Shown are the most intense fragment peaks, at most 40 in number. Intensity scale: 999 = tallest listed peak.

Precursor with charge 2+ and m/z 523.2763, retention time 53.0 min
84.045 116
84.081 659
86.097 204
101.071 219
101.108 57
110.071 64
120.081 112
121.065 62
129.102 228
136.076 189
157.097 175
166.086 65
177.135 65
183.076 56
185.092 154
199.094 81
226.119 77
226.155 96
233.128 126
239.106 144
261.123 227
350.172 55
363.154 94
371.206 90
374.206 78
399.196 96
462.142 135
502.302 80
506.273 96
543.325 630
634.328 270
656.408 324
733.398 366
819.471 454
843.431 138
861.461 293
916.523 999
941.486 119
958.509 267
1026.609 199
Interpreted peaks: Imm-Q-NH3 = 84.045, Imm-Q = 101.071, Imm-F = 120.081, a2 = 157.097, y1 = 166.086, b2 = 185.092, y3 = 350.172, y4 = 506.273, y5 = 634.328, y6 = 733.398, y7 = 861.461, y8-NH3 = 941.486, y8 = 958.509
Best match: SPQVQRPSF (secure)
Elemental formula: C46H72N14O14 | Calculated monoisotopic mass: 1044.5352 Da | Error: +2.7 ppm | Backbone bonds with an ion: 7 of 8 | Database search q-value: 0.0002 | Neutral mass: 1044.538 Da | Order taken from the database: P7-S8

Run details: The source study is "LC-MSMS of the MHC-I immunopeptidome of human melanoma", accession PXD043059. This sample is of Homo sapiens origin. Conditions of this sample: extract: MHC class I immunoprecipitated peptides. The peptides under study were measured in the absence of a protease digestion step. Acquisition instrument: orbitrap.